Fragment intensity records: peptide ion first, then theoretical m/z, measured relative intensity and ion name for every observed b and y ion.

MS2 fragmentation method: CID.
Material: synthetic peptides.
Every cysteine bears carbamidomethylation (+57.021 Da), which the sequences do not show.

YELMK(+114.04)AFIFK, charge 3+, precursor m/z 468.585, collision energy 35
147.113|3 (y1)
277.670|7 (y4 2+)
293.113|31 (b2)
294.181|25 (y2)
313.189|3 (y5 2+)
390.191|14 (b5 2+)
406.197|25 (b3)
407.265|37 (y3)
425.710|5 (b6 2+)
434.258|54 (y6 2+)
499.244|21 (b7 2+)
499.778|11 (y7 2+)
537.238|18 (b4)
554.334|44 (y4)
555.786|27 (b8 2+)
556.320|100 (y8 2+)
620.842|2 (y9 2+)
625.371|32 (y5)
629.320|2 (b9 2+)
779.376|2 (b5)
850.413|3 (b6)
867.509|3 (y6)

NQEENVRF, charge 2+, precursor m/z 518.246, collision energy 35
166.086|8 (y1)
243.109|39 (b2)
322.187|42 (y2)
372.151|16 (b3)
397.196|1 (y6 2+)
421.256|17 (y3)
435.707|81 (b7 2+)
461.225|9 (y7 2+)
501.194|87 (b4)
535.299|18 (y4)
615.237|3 (b5)
664.341|35 (y5)
714.305|14 (b6)
793.384|100 (y6)
870.406|5 (b7)

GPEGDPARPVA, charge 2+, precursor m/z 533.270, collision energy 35
284.124|5 (b3)
286.176|3 (y3)
341.146|3 (b4)
390.685|1 (b8 2+)
439.212|2 (b9 2+)
442.277|2 (y4)
456.173|72 (b5)
488.746|11 (b10 2+)
504.759|2 (y10 2+)
513.314|1 (y5)
610.367|100 (y6)
725.394|3 (y7)
780.363|8 (b8)
782.416|7 (y8)
911.458|4 (y9)

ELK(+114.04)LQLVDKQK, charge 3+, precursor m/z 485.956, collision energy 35
147.113|7 (y1)
202.137|100 (y3 2+)
243.134|8 (b2)
259.650|5 (y4 2+)
275.171|7 (y2)
299.682|2 (b4 2+)
309.184|30 (y5 2+)
363.711|2 (b5 2+)
365.727|41 (y6 2+)
403.266|36 (y3)
420.253|2 (b6 2+)
429.756|35 (y7 2+)
469.787|6 (b7 2+)
485.272|2 (b3)
486.298|33 (y8 2+)
518.293|88 (y4)
527.301|8 (b8 2+)
591.348|4 (b9 2+)
598.356|12 (b4)
607.367|82 (y9 2+)
617.362|74 (y5)
655.377|42 (b10 2+)
663.909|6 (y10 2+)
726.414|2 (b5)
730.446|60 (y6)
839.499|2 (b6)
858.504|2 (y7)
971.588|1 (y8)

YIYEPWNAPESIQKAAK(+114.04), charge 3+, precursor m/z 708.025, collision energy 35
277.155|5 (b2)
440.218|2 (b3)
543.301|4 (y9 2+)
569.261|4 (b4)
777.407|18 (y13 2+)
841.928|4 (y14 2+)
923.460|100 (y15 2+)
980.002|1 (y16 2+)
1085.595|3 (y9)

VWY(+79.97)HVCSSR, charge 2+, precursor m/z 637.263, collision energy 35
262.151|11 (y2)
286.155|20 (b2)
349.183|20 (y3)
373.174|8 (y6 2+)
463.175|1 (b6 2+)
494.689|98 (y7 2+)
506.691|2 (b7 2+)
509.214|80 (y4)
529.185|43 (b3)
550.207|2 (b8 2+)
587.729|88 (y8 2+)
608.282|45 (y5)
666.244|21 (b4)
745.341|92 (y6)
765.312|43 (b5)
925.343|20 (b6)
988.371|100 (y7)
1012.375|4 (b7)
1099.407|4 (b8)
1174.450|2 (y8)

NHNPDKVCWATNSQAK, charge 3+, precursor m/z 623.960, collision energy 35
217.124|2 (y4 2+)
218.150|2 (y2)
252.109|21 (b2)
366.152|8 (b3)
403.201|2 (b7 2+)
433.241|3 (y4)
483.217|4 (b8 2+)
533.243|5 (y9 2+)
547.283|5 (y5)
576.256|4 (b9 2+)
578.232|3 (b5)
582.777|2 (y10 2+)
646.824|8 (y11 2+)
648.331|17 (y6)
662.299|2 (b11 2+)
704.338|3 (y12 2+)
706.327|2 (b6)
719.368|16 (y7)
752.864|100 (y13 2+)
762.836|3 (b13 2+)
805.395|2 (b7)
809.886|77 (y14 2+)
862.384|4 (b15 2+)
905.448|13 (y8)
1065.478|7 (y9)
1164.547|2 (y10)

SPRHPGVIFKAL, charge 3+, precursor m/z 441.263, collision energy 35
132.102|2 (y1)
203.139|5 (y2)
239.630|2 (b4 2+)
288.156|1 (b5 2+)
296.197|2 (y5 2+)
316.667|12 (b6 2+)
331.234|2 (y3)
341.193|2 (b3)
366.201|18 (b7 2+)
422.768|100 (y8 2+)
478.252|53 (b4)
496.277|5 (b9 2+)
560.325|14 (b10 2+)
591.386|8 (y5)
595.843|8 (b11 2+)
690.455|4 (y6)
731.395|2 (b7)
747.476|2 (y7)
844.529|1 (y8)

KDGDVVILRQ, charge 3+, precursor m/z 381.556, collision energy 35
147.076|13 (y1)
208.634|9 (y3 2+)
244.129|3 (b2)
258.127|2 (b5 2+)
265.176|84 (y4 2+)
303.178|22 (y2)
307.661|65 (b6 2+)
314.711|14 (y5 2+)
364.203|87 (b7 2+)
416.178|81 (b4)
420.745|14 (b8 2+)
421.758|11 (y7 2+)
450.269|6 (y8 2+)
498.795|57 (b9 2+)
507.783|13 (y9 2+)
515.246|69 (b5)
529.346|100 (y4)
614.314|66 (b6)
628.414|2 (y5)
727.398|8 (b7)

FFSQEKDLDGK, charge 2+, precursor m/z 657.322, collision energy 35
204.134|29 (y2)
295.144|14 (b2)
319.161|10 (y3)
382.176|5 (b3)
432.245|35 (y4)
466.738|1 (y8 2+)
510.235|62 (b4)
547.272|20 (y5)
584.269|36 (b10 2+)
639.277|27 (b5)
675.367|22 (y6)
767.372|4 (b6)
804.410|25 (y7)
882.399|41 (b7)
932.468|11 (y8)
995.483|13 (b8)
1019.500|64 (y9)
1110.510|100 (b9)
1166.569|2 (y10)
1167.532|7 (b10)

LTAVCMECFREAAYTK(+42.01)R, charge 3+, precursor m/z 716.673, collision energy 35
215.139|1 (b2)
286.176|2 (b3)
345.224|1 (y2)
385.245|6 (b4)
446.272|4 (y3)
518.780|7 (y8 2+)
545.275|4 (b5)
592.315|6 (y9 2+)
609.336|12 (y4)
634.783|6 (b10 2+)
672.330|14 (y10 2+)
676.316|4 (b6)
680.373|12 (y5)
699.304|12 (b11 2+)
734.823|6 (b12 2+)
736.851|15 (y11 2+)
751.410|4 (y6)
770.341|7 (b13 2+)
802.371|25 (y12 2+)
805.358|2 (b7)
851.873|2 (b14 2+)
880.452|4 (y7)
882.387|100 (y13 2+)
902.397|1 (b15 2+)
931.921|39 (y14 2+)
965.389|2 (b8)
967.440|82 (y15 2+)
987.450|1 (b16 2+)
1017.963|11 (y16 2+)

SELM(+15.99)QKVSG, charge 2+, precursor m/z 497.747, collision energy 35
163.071|28 (y2)
217.082|14 (b2)
262.140|4 (y3)
330.166|6 (b3)
333.168|2 (y6 2+)
367.181|6 (b6 2+)
390.235|46 (y4)
416.715|29 (b7 2+)
454.231|3 (y8 2+)
460.231|79 (b8 2+)
477.201|13 (b4)
518.293|12 (y5)
605.260|6 (b5)
665.329|24 (y6)
733.355|13 (b6)
778.413|19 (y7)
832.423|100 (b7)

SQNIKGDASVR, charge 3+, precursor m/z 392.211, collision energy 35
181.113|5 (y3 2+)
216.098|19 (b2)
274.187|2 (y2)
286.164|1 (b5 2+)
314.674|1 (b6 2+)
330.141|2 (b3)
361.219|5 (y3)
366.704|5 (y7 2+)
372.188|5 (b7 2+)
407.706|1 (b8 2+)
423.246|9 (y8 2+)
432.257|4 (y4)
443.225|3 (b4)
480.267|100 (y9 2+)
544.296|2 (y10 2+)
604.305|4 (y6)

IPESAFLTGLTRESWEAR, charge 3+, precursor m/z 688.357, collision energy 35
246.156|9 (y2)
602.807|9 (y10 2+)
645.324|22 (b6)
653.331|17 (y11 2+)
709.873|13 (y12 2+)
783.407|48 (y13 2+)
818.926|22 (y14 2+)
862.442|91 (y15 2+)
909.457|9 (b16 2+)
926.963|100 (y16 2+)
975.489|70 (y17 2+)